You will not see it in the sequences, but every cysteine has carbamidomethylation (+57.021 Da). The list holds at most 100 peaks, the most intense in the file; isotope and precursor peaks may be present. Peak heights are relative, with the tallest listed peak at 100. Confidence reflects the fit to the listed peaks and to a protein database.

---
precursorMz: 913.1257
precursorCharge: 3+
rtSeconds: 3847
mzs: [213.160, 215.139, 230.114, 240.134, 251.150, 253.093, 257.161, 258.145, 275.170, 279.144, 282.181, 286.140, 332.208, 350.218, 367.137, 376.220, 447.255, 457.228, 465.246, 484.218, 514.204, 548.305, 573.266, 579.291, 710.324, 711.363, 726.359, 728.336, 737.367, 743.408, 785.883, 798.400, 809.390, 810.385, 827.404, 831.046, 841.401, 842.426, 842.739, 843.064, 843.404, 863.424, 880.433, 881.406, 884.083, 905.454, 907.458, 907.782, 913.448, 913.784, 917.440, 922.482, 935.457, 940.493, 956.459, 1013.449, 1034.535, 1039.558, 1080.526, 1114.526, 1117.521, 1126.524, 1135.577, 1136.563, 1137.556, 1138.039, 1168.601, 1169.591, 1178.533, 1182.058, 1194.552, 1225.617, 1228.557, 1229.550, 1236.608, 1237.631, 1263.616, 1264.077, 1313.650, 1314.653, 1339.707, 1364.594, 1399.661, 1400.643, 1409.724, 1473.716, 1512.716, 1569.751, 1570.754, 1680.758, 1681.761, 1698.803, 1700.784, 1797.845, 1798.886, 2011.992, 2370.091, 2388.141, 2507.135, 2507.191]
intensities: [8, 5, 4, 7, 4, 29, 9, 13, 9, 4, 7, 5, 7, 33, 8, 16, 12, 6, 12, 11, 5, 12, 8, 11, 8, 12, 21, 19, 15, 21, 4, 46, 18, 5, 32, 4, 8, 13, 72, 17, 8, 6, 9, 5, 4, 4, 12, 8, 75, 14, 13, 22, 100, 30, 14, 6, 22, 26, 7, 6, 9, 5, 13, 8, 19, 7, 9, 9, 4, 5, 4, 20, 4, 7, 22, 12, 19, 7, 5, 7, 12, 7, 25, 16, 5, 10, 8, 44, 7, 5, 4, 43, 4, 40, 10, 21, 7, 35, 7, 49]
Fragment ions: 213.160 b2, 215.139 internal-TI, 230.114 internal-TQ, 251.150 internal-IH, 253.093 internal-HD, 257.161 y2-18, 258.145 y2-17, 275.170 y2, 286.140 internal-VEG, 332.208 b3-18, 350.218 b3, 367.137 internal-HDN, 376.220 y3, 447.255 y4, 465.246 b4, 514.204 internal-HDNF, 548.305 y5, 579.291 b5, 711.363 y6, 726.359 b6, 798.400 y7, 809.390 b7-18, 810.385 b7-18+i, 827.404 b7, 841.401 y15-17^2, 907.458 parent-17^3, 917.440 y8-18, 922.482 b8-18, 935.457 y8, 940.493 b8, 1034.535 y9, 1039.558 b9, 1135.577 y10, 1137.556 b20-17^2, 1168.601 b10, 1194.552 y21^2, 1225.617 b11, 1236.608 y11, 1399.661 y12, 1512.716 y13, 1569.751 y14, 1570.754 y14+i, 1698.803 y15, 1797.845 y16, 2011.992 y18, 2370.091 y21-18, 2388.141 y21, 2507.191 y22-18
Potential peptides:
1) VIHDNFTIVEGLM(diox)TTVHSYTATQK, probability 90%
Mods: dioxidation on M13
Chemical formula: C120H189N31O40S
Error: +4.5 ppm
Intensity explained: 62%
Protein match: Glyceraldehyde-3-phosphate dehydrogenase (GPD, Q8WZN0)
Position in protein: 162-185
Residues the ladder does not order: V1-I2, Q23-K24

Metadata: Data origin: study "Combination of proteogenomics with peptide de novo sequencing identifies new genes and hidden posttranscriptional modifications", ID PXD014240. The material is from Sordaria macrospora. Sample conditions: strain: R19027 (wild type); genotype: wild type; genome: PRJNA391581; material: mycelium; time: 7 days; medium: BMM liquid medium; method: trypsin digestion, pH 8. Enzyme used for proteolysis: trypsin.